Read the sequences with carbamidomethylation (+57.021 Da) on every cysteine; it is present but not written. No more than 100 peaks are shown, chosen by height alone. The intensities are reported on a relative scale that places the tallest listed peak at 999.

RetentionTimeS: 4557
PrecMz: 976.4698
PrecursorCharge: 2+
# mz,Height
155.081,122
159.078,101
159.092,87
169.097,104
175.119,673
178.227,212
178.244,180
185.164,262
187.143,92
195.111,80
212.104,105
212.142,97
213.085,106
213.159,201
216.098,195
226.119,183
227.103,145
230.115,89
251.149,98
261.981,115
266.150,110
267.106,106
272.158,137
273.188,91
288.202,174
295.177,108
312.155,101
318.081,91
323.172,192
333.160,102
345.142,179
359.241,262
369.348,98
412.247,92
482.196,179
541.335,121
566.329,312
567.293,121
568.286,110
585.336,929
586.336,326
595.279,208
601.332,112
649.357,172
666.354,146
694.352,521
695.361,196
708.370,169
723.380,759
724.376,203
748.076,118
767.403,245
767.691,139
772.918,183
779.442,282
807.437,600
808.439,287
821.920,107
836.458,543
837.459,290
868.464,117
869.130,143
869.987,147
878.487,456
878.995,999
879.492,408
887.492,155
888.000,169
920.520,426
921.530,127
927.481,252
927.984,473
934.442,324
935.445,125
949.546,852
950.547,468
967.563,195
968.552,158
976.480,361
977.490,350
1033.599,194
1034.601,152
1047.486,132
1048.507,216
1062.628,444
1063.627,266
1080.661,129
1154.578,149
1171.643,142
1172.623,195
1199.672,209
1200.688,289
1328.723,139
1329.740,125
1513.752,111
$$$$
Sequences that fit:
#1 LVSQEHLLLS[+79.9663]S[+79.9663]PEALR: near certain, 99%
Mods: phosphorylation on S10 and phosphorylation on S11
Molecular formula: C79H136N22O31P2
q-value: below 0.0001
From protein: Protein shisa-7 (Shisa7, Q8C3Q5)
Species: Mus musculus
Fragment annotation:
y1: 175.12
a2: 185.16
b2: 213.16
y2: 288.20
int. SQE: 345.14
y3: 359.24
int. SQEH: 482.20
y5: 585.34
y5 13C: 586.34
a6: 666.35
b6: 694.35
b6 13C: 695.36
a7: 779.44
b7: 807.44
b7 13C: 808.44
b8: 920.52
b8 13C: 921.53
prec-H3PO4++: 927.48
prec-H3PO4++ 13C: 927.98
y8-H3PO4: 934.44
y8-H3PO4 13C: 935.45
b9: 1033.60
b9 13C: 1034.60

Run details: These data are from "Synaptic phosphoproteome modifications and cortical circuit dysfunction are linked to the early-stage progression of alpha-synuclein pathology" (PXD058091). In terms of species, the sample is from Mus musculus. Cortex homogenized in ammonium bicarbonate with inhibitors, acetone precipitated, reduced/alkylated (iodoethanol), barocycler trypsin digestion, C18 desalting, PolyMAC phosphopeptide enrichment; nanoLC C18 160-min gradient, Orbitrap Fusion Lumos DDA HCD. Conditions of this sample: strain: C57; material: sensorimotor cortex homogenate; treatment: alpha-synuclein preformed fibrils; time: 3 months post-injection; extract: phosphopeptide enrichment (PolyMAC). Proteolysis: trypsin. The peptide ions were fragmented by HCD; the mass spectrometer was Orbitrap Fusion Lumos.